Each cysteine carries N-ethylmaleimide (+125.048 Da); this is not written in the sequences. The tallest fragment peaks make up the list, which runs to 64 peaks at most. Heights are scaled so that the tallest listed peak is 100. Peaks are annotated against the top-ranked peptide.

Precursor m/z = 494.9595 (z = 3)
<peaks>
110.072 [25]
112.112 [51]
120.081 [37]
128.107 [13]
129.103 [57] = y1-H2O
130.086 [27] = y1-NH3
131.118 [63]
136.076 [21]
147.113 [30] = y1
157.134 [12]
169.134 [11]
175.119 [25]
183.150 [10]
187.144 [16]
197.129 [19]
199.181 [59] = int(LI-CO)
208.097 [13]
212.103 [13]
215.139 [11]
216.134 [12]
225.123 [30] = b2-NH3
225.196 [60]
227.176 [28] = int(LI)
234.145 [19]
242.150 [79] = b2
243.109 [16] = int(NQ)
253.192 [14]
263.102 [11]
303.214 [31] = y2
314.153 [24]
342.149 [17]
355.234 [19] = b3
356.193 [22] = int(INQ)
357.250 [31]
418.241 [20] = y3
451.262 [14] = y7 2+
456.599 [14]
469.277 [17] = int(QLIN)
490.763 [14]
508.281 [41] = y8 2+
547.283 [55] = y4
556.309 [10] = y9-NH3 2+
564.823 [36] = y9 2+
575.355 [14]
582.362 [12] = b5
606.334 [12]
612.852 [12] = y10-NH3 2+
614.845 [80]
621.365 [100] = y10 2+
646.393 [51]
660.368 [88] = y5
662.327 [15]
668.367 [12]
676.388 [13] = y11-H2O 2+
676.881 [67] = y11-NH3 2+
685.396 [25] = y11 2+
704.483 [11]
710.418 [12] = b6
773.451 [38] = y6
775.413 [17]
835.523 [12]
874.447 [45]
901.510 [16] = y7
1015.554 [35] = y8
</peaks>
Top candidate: LQLINQLIEDRK, 99%
Mods: none
Mass error: +0.1 ppm
Matched intensity: 55%
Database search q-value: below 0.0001
Protein: Biorientation defective 1, isoform E (BOD1, A0A0B4KHZ9)
Residues: 1003-1014
Taxon: Drosophila melanogaster
Precursor neutral mass: 1481.857 Da
Order not shown by the fragments: none

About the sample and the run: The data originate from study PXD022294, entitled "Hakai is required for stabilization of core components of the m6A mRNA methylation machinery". Organism: Drosophila melanogaster. Experimental condition: strain: S2R+; material: cells; genotype: control knockdown (lacZ dsRNA). The enzyme used for digestion was trypsin. Instrument: Q Exactive Plus; fragmentation: HCD.